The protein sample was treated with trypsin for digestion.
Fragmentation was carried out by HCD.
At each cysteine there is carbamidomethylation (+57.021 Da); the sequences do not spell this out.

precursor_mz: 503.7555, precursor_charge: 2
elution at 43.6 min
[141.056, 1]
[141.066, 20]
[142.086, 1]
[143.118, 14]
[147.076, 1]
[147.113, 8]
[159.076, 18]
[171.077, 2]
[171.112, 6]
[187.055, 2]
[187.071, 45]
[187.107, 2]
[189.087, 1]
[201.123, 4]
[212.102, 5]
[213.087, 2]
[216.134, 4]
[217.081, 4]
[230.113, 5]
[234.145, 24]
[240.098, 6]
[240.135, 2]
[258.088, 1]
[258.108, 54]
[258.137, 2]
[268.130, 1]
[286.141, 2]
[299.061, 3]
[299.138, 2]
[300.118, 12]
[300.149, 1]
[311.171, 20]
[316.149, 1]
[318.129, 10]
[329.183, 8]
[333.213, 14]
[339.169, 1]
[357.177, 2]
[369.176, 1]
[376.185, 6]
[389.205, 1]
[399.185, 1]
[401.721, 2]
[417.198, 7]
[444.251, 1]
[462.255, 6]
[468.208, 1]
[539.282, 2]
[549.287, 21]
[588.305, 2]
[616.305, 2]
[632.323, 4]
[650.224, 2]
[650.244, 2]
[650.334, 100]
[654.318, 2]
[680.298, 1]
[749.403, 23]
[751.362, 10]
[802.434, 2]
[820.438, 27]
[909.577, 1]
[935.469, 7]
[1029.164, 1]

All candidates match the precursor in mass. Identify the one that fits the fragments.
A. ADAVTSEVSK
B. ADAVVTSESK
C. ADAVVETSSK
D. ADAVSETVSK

Candidate A. Looking at matched b and y ions, we get 12 for A, 9 for B, 9 for C and 10 for D.

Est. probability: 0.99
Fragment matches: 650.334 y6, 258.108 b3, 187.071 b2, 820.438 y8, 234.145 y2, 749.403 y7, 549.287 y5, 159.076 a2, 143.118 int. AV-CO, 333.213 y3, 300.118 int. TSE-H2O, 318.129 int. TSE, 329.183 a4, 147.113 y1, 417.198 int. VTSE, 935.469 y9, 171.112 int. AV, 462.255 y4, 240.098 b3-H2O, 230.113 a3, 201.123 int. VT, 216.134 y2-H2O, 217.081 int. SE, 632.323 y6-H2O, 187.107 int. VS, 357.177 b4, 802.434 y8-H2O, 286.141 int. DAV, 171.077 int. TS-H2O, 401.721 y8-H2O^2, 339.169 b4-H2O, 316.149 int. SEV, 189.087 int. TS